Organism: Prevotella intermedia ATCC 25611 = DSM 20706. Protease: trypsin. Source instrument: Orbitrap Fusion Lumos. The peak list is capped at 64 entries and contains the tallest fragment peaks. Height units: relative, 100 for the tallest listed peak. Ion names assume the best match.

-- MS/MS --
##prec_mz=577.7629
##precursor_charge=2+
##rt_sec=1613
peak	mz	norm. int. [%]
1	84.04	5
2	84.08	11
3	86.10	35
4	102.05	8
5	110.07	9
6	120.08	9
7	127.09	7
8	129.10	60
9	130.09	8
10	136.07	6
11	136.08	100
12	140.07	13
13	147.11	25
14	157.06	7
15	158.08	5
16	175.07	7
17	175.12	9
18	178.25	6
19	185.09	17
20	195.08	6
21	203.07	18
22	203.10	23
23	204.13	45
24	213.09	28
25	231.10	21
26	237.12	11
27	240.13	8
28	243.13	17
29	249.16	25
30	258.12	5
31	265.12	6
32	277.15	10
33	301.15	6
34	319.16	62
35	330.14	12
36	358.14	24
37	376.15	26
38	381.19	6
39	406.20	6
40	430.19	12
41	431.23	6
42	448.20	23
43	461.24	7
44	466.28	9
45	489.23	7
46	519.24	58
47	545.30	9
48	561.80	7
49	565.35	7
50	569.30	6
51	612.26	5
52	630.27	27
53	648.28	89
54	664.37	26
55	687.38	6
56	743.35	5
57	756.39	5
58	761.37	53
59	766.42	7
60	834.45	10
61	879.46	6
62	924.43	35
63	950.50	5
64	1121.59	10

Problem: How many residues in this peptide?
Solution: 10 amino acid residues.

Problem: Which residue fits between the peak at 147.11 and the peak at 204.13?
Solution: Here the gap is 57.02, a match for glycine (G) with its residue mass of 57.02.

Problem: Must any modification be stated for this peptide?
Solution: Yes. Modification(s): deamidation on N8.

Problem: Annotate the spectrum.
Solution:
Imm-E-H2O	84.04
Imm-K-NH3	84.08
Imm-L/I	86.10
a1	102.05
y1-H2O	129.10
y1-NH3	130.09
Imm-Y	136.08
y1	147.11
a2	203.10
y2	204.13
b2-H2O	213.09
b2	231.10
TY-CO internal	237.12
LE internal	243.13
YL-CO internal	249.16
TY internal	265.12
YL internal	277.15
y3-H2O	301.15
y3	319.16
b3-H2O	376.15
y7++	381.19
YLE internal	406.20
y4-H2O	430.19
y4	448.20
b4-H2O	489.23
y5	519.24
y6-H2O	630.27
y6	648.28
y7-H2O	743.35
y7	761.37
y8	924.43

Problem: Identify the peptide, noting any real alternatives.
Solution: {"ETYLEAEN[+0.9840]GK": 0.99}

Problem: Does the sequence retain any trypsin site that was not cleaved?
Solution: The peptide contains none.

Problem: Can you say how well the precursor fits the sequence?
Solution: The expected m/z is 577.7642, making the error -2.3 ppm.